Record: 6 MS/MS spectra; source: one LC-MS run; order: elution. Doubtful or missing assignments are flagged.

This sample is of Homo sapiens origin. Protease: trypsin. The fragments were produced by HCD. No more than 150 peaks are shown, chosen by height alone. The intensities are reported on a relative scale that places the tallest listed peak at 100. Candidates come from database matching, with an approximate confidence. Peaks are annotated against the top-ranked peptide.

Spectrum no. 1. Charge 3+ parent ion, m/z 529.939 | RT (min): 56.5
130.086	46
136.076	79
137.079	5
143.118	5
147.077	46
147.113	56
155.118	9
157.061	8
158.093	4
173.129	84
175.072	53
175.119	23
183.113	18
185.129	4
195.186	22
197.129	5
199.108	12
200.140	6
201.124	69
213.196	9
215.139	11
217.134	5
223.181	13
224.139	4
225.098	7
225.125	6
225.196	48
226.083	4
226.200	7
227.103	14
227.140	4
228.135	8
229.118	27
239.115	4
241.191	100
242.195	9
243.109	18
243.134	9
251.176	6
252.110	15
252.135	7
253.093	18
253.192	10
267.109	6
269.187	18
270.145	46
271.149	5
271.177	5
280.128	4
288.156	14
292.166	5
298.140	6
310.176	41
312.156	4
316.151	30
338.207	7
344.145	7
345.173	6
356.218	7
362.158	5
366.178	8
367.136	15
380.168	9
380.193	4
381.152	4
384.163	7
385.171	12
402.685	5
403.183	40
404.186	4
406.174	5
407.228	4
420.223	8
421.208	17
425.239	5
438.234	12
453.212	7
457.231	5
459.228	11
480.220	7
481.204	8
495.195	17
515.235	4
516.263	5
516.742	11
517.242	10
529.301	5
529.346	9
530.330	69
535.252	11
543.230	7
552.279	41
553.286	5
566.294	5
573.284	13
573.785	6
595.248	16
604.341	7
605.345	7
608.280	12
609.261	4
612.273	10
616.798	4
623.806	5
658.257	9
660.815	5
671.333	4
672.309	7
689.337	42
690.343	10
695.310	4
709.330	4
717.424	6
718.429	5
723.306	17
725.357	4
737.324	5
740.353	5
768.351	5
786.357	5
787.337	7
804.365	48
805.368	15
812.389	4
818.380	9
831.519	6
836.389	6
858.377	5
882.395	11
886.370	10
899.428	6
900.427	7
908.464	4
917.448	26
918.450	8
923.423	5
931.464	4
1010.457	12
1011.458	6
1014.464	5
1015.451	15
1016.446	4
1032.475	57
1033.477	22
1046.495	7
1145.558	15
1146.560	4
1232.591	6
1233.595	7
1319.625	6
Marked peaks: y1-NH3+ (130.09), Imm-Y (136.08), Imm-Y iso1 (137.08), y2-NH3++ (147.08), y1+ (147.11), internal SS-H2O (157.06), internal LS-CO (173.13), internal SS (175.07), internal LS-H2O (183.11), internal LS (201.12), internal DH-CO (225.10), internal LD (229.12), a2+ (241.19), a2+ iso1 (242.20), internal NQ (243.11), b2-H2O+ (251.18), internal HN (252.11), internal DH (253.09), b2+ (269.19), internal LSS-H2O (270.15), internal LSS-H2O iso1 (271.15), internal LSS (288.16), y2-H2O+ (292.17), internal SLD-H2O (298.14), y2+ (310.18), internal SLD (316.15), b3-H2O+ (338.21), internal DID (344.15), y5++ (345.17), b3+ (356.22), internal IDH (366.18), internal DHN (367.14), internal HNQ (380.17), y6++ (402.69), internal SSLD (403.18), internal SSLD iso1 (404.19), internal NQY (406.17), y3-H2O+ (420.22), y3-NH3+ (421.21), b4-H2O+ (425.24), y3+ (438.23), internal LDID (457.23), y7++ (459.23), internal IDHN (480.22), internal DIDH (481.20), internal DHNQ (495.20), y8++ (516.74), y8++ iso1 (517.24), y4-NH3+ (535.25), internal HNQY (543.23), y4+ (552.28), y4+ iso1 (553.29), y9++ (573.28), y9++ iso1 (573.79), y10++ (616.80), y5-NH3+ (672.31), y5+ (689.34), y5+ iso1 (690.34), y6-H2O+ (786.36), y6-NH3+ (787.34), y6+ (804.37), y6+ iso1 (805.37), y7-NH3+ (900.43), y7+ (917.45), y7+ iso1 (918.45), y8-H2O+ (1014.46), y8-NH3+ (1015.45), y8-NH3+ iso1 (1016.45), y8+ (1032.48), y8+ iso1 (1033.48), y9+ (1145.56), y9+ iso1 (1146.56), y10+ (1232.59), y10+ iso1 (1233.60), y11+ (1319.63)
ID: (ac)-LLSSLDIDHNQYK, high, 99%
Bonds covered: 11 of 12

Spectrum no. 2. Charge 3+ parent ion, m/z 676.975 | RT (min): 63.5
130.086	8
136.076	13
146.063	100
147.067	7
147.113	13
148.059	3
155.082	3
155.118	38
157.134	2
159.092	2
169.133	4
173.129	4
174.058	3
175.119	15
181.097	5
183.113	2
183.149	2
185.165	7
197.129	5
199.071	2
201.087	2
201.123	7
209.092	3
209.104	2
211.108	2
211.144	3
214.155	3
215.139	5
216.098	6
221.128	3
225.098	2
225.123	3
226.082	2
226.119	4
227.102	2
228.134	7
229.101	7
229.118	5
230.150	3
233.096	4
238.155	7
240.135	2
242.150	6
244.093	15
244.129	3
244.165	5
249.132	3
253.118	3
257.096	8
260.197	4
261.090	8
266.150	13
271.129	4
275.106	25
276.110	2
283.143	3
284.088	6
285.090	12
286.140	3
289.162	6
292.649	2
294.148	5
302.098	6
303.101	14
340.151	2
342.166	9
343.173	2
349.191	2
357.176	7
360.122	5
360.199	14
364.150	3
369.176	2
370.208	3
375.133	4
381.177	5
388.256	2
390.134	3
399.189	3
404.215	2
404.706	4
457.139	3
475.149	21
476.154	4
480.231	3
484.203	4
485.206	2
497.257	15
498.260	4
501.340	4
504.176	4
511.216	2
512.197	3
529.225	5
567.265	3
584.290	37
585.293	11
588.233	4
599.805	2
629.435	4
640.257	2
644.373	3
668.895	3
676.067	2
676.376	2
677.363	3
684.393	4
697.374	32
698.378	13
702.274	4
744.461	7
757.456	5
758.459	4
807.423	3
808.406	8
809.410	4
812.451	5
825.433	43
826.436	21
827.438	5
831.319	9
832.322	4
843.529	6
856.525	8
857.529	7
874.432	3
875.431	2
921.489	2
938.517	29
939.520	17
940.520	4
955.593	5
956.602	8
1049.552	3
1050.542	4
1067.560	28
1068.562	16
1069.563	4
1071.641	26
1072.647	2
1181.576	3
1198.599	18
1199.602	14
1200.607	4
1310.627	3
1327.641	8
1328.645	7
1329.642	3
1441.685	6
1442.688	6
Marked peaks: a1+ (146.06), a1+ iso1 (147.07), internal LS-CO (173.13), b1+ (174.06), y1+ (175.12), internal LS-H2O (183.11), internal LS (201.12), internal HA (209.10), internal IQ-CO (214.16), internal NE-CO (216.10), internal SH (225.10), internal NE-H2O (226.08), internal LN (228.13), internal DL (229.12), internal EM-CO (233.10), internal IQ (242.15), internal NE (244.09), y4++ (249.13), internal EM (261.09), a2+ (275.11), a2+ iso1 (276.11), internal EGD-H2O (284.09), b2-H2O+ (285.09), internal GDL (286.14), y2+ (289.16), y5++ (292.65), internal EGD (302.10), b2+ (303.10), y6++ (349.19), internal LNE (357.18), b3+ (360.12), y3+ (360.20), internal NEM (375.13), internal EME (390.13), y7-H2O++ (404.22), y7-NH3++ (404.71), b4-H2O+ (457.14), b4+ (475.15), b4+ iso1 (476.15), y4-NH3+ (480.23), y4+ (497.26), y4+ iso1 (498.26), internal NEME (504.18), y5-NH3+ (567.27), y5+ (584.29), y5+ iso1 (585.29), b5+ (588.23), y10++ (599.81), y6+ (697.37), y6+ iso1 (698.38), b6+ (702.27), y7-H2O+ (807.42), y7-NH3+ (808.41), y7-NH3+ iso1 (809.41), y7+ (825.43), y7+ iso1 (826.44), y7+ iso2 (827.44), b7+ (831.32), b7+ iso1 (832.32), y8-NH3+ (921.49), y8+ (938.52), y8+ iso1 (939.52), y8+ iso2 (940.52), y9-H2O+ (1049.55), y9-NH3+ (1050.54), y9+ (1067.56), y9+ iso1 (1068.56), y9+ iso2 (1069.56), y10-NH3+ (1181.58), y10+ (1198.60), y10+ iso1 (1199.60), y10+ iso2 (1200.61), y11-NH3+ (1310.63), y11+ (1327.64), y11+ iso1 (1328.65), y11+ iso2 (1329.64), y12+ (1441.69), y12+ iso1 (1442.69)
ID: (ac)-MEGDLNEMEIQLSHANR, high, 99%
Bonds covered: 16 of 16

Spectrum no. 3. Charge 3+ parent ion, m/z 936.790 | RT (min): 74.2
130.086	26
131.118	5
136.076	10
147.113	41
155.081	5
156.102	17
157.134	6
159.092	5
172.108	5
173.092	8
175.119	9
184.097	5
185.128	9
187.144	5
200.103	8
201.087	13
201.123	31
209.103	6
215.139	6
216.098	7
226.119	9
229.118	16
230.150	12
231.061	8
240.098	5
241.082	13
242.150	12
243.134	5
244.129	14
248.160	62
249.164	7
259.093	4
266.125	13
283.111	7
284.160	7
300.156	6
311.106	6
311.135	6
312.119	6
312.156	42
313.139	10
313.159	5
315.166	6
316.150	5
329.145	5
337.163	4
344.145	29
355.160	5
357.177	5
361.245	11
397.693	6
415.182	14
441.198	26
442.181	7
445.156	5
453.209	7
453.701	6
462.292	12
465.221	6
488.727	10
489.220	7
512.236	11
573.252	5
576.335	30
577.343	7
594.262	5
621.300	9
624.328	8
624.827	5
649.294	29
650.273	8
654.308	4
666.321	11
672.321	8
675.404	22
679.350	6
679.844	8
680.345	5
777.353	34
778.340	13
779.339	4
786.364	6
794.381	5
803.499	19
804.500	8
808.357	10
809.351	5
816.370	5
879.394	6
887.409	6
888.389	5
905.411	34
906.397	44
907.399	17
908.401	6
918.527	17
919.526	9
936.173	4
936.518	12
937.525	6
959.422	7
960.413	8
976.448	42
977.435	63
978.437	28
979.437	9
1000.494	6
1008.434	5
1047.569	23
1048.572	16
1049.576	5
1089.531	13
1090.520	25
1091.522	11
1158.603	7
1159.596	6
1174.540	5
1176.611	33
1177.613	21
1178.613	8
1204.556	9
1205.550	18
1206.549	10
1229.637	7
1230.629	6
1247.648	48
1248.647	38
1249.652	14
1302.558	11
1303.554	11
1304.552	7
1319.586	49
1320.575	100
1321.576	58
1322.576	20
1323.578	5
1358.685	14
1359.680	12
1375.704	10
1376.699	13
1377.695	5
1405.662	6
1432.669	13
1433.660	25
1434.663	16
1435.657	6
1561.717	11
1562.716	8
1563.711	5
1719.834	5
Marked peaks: y1-NH3+ (130.09), y1+ (147.11), a2+ (157.13), b2+ (185.13), y2-H2O+ (244.13)
ID: ALQEAHQQALDDLQAEEDKVNSLN(deam)K, very low, 20%; or ALQEAHQQ(deam)ALDDLQAEEDKVNSLNK, very low, 10%; or ALQEAHQ(deam)QALDDLQAEEDKVNSLNK, very low, 10%; or ALQEAHQQALDDLQAEEDKVN(deam)SLNK, very low, 5%

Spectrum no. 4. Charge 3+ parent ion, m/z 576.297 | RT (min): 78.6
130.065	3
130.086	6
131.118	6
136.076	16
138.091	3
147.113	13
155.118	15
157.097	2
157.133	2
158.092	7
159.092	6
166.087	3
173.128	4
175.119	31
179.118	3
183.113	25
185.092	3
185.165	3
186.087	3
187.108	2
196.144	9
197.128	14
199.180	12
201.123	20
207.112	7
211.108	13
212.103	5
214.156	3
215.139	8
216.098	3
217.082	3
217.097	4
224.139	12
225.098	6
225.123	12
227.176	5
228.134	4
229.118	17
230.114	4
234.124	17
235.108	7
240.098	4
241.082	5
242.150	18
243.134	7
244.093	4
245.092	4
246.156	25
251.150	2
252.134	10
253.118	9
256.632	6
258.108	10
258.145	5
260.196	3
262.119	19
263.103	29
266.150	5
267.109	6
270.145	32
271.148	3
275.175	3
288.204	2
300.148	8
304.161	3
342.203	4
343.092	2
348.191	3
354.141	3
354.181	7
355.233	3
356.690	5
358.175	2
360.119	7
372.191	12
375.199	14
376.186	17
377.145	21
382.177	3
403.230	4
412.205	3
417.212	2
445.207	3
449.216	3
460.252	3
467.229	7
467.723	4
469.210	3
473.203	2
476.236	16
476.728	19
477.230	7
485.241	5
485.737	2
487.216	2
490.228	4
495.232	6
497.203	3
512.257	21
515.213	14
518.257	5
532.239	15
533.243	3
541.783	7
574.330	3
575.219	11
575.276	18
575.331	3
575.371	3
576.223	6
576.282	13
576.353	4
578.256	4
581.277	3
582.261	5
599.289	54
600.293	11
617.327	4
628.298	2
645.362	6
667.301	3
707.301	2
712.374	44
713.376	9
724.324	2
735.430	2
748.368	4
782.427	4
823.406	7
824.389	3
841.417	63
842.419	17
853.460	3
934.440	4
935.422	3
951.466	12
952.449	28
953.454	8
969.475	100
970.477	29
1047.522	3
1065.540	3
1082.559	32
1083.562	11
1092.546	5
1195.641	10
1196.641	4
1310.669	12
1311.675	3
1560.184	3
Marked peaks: y1-NH3+ (158.09), internal LS-CO (173.13), y1+ (175.12), internal LS-H2O (183.11), internal LI-CO (199.18), internal LS (201.12), internal EL-CO (215.14), internal SH (225.10), internal EL-H2O (225.12), internal LI (227.18), internal DL (229.12), internal QE-CO (230.11), internal NF-CO (234.12), internal FD-CO (235.11), internal QE-H2O (240.10), a2+ (242.15), internal EL (243.13), y2+ (246.16), b2-H2O+ (252.13), b2-NH3+ (253.12), y4++ (256.63), internal QE (258.11), internal NF (262.12), internal FD (263.10), internal HE (267.11), b2+ (270.15), b2+ iso1 (271.15), y5++ (300.15), internal DLI (342.20), internal SHE (354.14), internal LIQ (355.23), y6++ (356.69), y3-NH3+ (358.18), y3+ (375.20), internal FDL (376.19), internal NFD (377.15), y7-H2O++ (412.21), b3+ (417.21), y8-H2O++ (476.24), y8-NH3++ (476.73), y8-NH3++ iso1 (477.23), y8++ (485.24), internal NFDL (490.23), y4-NH3+ (495.23), y4+ (512.26), b4-NH3+ (515.21), b4+ (532.24), b4+ iso1 (533.24), y9++ (541.78), y5-H2O+ (581.28), y5-NH3+ (582.26), y5+ (599.29), y5+ iso1 (600.29), b5-NH3+ (628.30), y6+ (712.37), y6+ iso1 (713.38), y7-H2O+ (823.41), y7-NH3+ (824.39), y7+ (841.42), y7+ iso1 (842.42), y8-H2O+ (951.47), y8-NH3+ (952.45), y8-NH3+ iso1 (953.45), y8+ (969.48), y8+ iso1 (970.48), y9-NH3+ (1065.54), y9+ (1082.56), y9+ iso1 (1083.56), y10+ (1195.64), y10+ iso1 (1196.64), y11+ (1310.67), y11+ iso1 (1311.68)
ID: (ac)-LNFDLIQELSHEAR, high, 99%
Bonds covered: 12 of 13; Protein's organism: Homo sapiens

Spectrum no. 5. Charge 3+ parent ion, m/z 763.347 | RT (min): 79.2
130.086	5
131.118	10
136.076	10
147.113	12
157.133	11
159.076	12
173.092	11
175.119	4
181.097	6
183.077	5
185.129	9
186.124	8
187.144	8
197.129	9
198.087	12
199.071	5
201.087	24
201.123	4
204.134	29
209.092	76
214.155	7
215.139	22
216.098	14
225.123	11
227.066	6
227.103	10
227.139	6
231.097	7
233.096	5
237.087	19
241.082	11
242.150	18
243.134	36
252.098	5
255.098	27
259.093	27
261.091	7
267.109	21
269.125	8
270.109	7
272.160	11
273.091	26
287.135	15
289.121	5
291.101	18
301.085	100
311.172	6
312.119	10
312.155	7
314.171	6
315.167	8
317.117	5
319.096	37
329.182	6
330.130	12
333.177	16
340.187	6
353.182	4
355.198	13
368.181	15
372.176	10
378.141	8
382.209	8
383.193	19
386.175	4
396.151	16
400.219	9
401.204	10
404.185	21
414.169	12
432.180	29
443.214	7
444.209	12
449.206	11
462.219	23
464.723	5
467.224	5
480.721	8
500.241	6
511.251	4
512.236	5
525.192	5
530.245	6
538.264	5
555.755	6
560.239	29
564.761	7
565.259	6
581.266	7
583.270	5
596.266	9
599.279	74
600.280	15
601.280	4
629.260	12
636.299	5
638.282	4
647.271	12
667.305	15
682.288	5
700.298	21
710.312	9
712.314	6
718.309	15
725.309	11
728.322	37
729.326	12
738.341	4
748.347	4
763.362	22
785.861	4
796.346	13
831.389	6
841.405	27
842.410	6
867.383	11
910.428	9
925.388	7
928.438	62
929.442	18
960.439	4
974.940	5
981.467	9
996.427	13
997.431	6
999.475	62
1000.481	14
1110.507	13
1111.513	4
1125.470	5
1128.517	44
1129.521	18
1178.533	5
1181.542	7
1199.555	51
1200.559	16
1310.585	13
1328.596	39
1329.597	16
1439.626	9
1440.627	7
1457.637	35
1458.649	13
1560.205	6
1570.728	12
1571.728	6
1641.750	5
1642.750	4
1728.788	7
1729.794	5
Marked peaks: y1-NH3+ (130.09), y1+ (147.11), internal AL-CO (157.13), internal SA (159.08), internal EA-CO (173.09), internal EA-H2O (183.08), internal AL (185.13), y2-H2O+ (186.12), internal QS-H2O (198.09), internal EA (201.09), internal SL (201.12), y2+ (204.13), internal LQ-CO (214.16), internal EL-CO (215.14), internal QS (216.10), internal EL-H2O (225.12), internal EE-CO (231.10), internal EE-H2O (241.08), internal LQ (242.15), internal EL (243.13), b2-CH4SO+ (255.10), internal EE (259.09), internal EH (267.11), internal QSA-H2O (269.13), internal SAL (272.16), internal QSA (287.14), a2+ (291.10), b2-H2O+ (301.09), internal LQS-H2O (311.17), internal EEA-H2O (312.12), internal ALE (314.17), y3-H2O+ (315.17), b2+ (319.10), internal LQS (329.18), internal EEA (330.13), y3+ (333.18), b3-CH4SO+ (368.18), internal LEE (372.18), internal EHE-H2O (378.14), internal EHE (396.15), internal LQSA (400.22), internal SALE (401.20), a3+ (404.19), b3-H2O+ (414.17), b3+ (432.18), internal ALEE (443.21), y4-H2O+ (444.21), y4+ (462.22), y8++ (464.72), internal SLEH (467.22), y9++ (500.24), internal EHEE (525.19), y10-H2O++ (555.76), b4+ (560.24), y10++ (564.76), y10++ iso1 (565.26), y5-H2O+ (581.27), b5-CH4SO+ (583.27), y5+ (599.28), y5+ iso1 (600.28), y5+ iso2 (601.28), b5-H2O+ (629.26), b5+ (647.27), b6-H2O+ (700.30), y6-H2O+ (710.31), b6+ (718.31), y6+ (728.32), y6+ iso1 (729.33), y14++ (785.86), b7+ (831.39), y7+ (841.41), y7+ iso1 (842.41), y8-H2O+ (910.43), y8+ (928.44), y8+ iso1 (929.44), b8+ (960.44), y9-H2O+ (981.47), y9+ (999.48), y9+ iso1 (1000.48), y10-H2O+ (1110.51), y10-H2O+ iso1 (1111.51), y10+ (1128.52), y10+ iso1 (1129.52), y11-H2O+ (1181.54), y11+ (1199.56), y11+ iso1 (1200.56), y12-H2O+ (1310.59), y12+ (1328.60), y12+ iso1 (1329.60), y13-H2O+ (1439.63), y13-H2O+ iso1 (1440.63), y13+ (1457.64), y13+ iso1 (1458.65), y14+ (1570.73), y14+ iso1 (1571.73), y15+ (1641.75), y15+ iso1 (1642.75), y16+ (1728.79), y16+ iso1 (1729.79)
ID: (ac)-M(ox)ELQSALEEAEASLEHEEGK, high, 99%
Bonds covered: 18 of 19; Protein's organism: Homo sapiens

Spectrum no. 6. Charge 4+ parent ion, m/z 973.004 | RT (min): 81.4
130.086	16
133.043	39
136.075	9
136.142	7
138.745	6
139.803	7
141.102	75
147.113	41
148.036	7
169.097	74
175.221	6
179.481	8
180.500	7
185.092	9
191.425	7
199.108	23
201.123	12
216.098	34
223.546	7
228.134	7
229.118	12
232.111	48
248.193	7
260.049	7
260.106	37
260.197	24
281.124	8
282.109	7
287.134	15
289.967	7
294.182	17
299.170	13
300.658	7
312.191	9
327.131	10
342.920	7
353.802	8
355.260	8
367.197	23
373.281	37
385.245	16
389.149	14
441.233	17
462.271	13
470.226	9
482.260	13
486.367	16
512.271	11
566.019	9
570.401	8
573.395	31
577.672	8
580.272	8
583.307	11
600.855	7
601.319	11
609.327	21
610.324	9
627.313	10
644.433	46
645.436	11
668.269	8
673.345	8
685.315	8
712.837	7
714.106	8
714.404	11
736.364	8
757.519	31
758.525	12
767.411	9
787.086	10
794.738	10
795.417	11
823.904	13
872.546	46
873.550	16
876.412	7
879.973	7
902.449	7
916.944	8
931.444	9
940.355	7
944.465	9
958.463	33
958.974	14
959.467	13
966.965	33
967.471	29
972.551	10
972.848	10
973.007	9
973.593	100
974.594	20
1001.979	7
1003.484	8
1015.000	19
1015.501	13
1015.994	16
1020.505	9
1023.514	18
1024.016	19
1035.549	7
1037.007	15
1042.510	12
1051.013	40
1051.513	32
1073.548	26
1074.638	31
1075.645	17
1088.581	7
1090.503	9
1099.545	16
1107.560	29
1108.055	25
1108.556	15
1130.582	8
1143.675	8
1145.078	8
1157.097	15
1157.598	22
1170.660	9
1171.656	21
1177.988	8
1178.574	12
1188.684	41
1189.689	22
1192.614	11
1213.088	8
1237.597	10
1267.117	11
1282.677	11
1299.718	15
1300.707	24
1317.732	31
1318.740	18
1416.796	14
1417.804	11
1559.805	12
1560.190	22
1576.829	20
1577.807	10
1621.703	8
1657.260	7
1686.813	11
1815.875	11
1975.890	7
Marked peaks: y1-NH3+ (130.09), Imm-C(cam) (133.04), Imm-Y (136.08), a2+ (141.10), y1+ (147.11), b2+ (169.10), internal PT (199.11), internal SI (201.12), internal TN (216.10), internal VE (229.12), internal VC(cam)-CO (232.11), internal VC(cam) (260.11), y2+ (260.20), internal TNA (287.13), internal PTI-H2O (294.18), internal NAL (299.17), internal PTI (312.19), b4+ (367.20), y3+ (373.28), internal LASI (385.25), internal C(cam)VE (389.15), internal PTIE (441.23), b5-H2O+ (462.27), y4+ (486.37), y5+ (573.40), b6+ (609.33), internal PTIEW (627.31), y6+ (644.43), y6+ iso1 (645.44), y7+ (757.52), y7+ iso1 (758.53), a7+ (767.41), b7+ (795.42), y8+ (872.55), y8+ iso1 (873.55), b8+ (958.46), b8+ iso1 (959.47), precursor++++ (973.01), b18-NH3++ (1042.51), b18++ (1051.01), b18++ iso1 (1051.51), y10+ (1074.64), y10+ iso1 (1075.65), b19++ (1107.56), b19++ iso1 (1108.06), b19++ iso2 (1108.56), b20++ (1157.10), b20++ iso1 (1157.60), y11-H2O+ (1170.66), y11-NH3+ (1171.66), y11+ (1188.68), y11+ iso1 (1189.69), y12-H2O+ (1299.72), y12-NH3+ (1300.71), y12+ (1317.73), y12+ iso1 (1318.74), y13+ (1416.80), y13+ iso1 (1417.80), y14-NH3+ (1559.81), y14+ (1576.83), b14+ (1686.81)
ID: PAPTIEWYKDDKELQTNALVC(cam)VENTTDLASILIK, high, 99%
Bonds covered: 21 of 33; Protein's organism: Homo sapiens